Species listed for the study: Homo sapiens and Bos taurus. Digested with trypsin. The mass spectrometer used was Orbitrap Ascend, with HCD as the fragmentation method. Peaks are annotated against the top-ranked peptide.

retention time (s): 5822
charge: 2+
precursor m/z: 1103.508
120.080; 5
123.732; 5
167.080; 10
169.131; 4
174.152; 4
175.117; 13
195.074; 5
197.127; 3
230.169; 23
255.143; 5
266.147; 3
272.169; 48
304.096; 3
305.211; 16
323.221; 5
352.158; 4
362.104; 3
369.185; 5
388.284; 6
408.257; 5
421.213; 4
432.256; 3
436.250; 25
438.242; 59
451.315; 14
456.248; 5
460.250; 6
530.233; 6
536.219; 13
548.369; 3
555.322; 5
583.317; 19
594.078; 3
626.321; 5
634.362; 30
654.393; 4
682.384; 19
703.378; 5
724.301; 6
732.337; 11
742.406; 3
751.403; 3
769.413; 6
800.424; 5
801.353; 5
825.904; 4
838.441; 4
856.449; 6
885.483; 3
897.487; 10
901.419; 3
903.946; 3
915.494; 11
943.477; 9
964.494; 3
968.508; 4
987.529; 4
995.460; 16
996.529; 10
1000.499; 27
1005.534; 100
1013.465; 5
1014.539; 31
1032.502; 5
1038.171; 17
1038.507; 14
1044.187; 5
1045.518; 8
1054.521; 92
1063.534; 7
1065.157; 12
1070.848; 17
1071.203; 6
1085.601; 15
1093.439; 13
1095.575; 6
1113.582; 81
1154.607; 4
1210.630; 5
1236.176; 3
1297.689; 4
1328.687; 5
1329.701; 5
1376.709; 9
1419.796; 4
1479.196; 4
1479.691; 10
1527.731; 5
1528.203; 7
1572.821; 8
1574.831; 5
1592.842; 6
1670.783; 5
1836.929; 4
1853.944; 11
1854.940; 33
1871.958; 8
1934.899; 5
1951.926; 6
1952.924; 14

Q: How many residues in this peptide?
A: Peptide length = 17 residues.

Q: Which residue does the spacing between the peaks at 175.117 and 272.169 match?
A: A difference of 97.052 is observed; it matches proline (P), residue mass 97.053.

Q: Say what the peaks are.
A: y1 +R (175.117) | y2 +P (272.169) | y4 +PS(ph) (536.219) | y6 +PV (732.337) | y9 +PPS(ph) (1093.439) | b1 +(tmtpro)-M (436.250) | b2 +F (583.317) | b3 +V (682.384) | b4 +S (769.413) | b5 +S (856.449) | b6 +S (943.477) | b7 +G (1000.499) | b8 +L (1113.582) | b9 +P (1210.630) | y2-NH3 (255.143) | y4-H3PO4 (438.242) | y6-H3PO4 (634.362) | y7-H3PO4 (801.353) | y9-H3PO4 (995.460) | b4-H2O (751.403) | b5-H2O (838.441) | b8-H2O (1095.575) | b11-H3PO4 (1376.709) | b13-H3PO4 (1572.821) | a1 (408.257) | a2 (555.322) | a3 (654.393) | parent-H3PO4(2+) (1054.521) | internal-PV-CO (169.131) | internal-PV (197.127) | F immonium (120.080) | tag ion (305.211)

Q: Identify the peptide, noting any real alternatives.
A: (tmtpro)-MFVSSSGLPPS(ph)PVPS(ph)PR
Confidence: 99%

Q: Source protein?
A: PABIR family member 2 (PABIR2, Q7Z309, Homo sapiens), residues 127 to 143 (other genes whose proteins hold it: 2).

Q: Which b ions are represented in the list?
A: b1, b2, b3, b4, b5, b6, b7, b8 and b9.

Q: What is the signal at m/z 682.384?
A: The peak at m/z 682.384 is b3: the first 3 residues (MFV), charge 1+.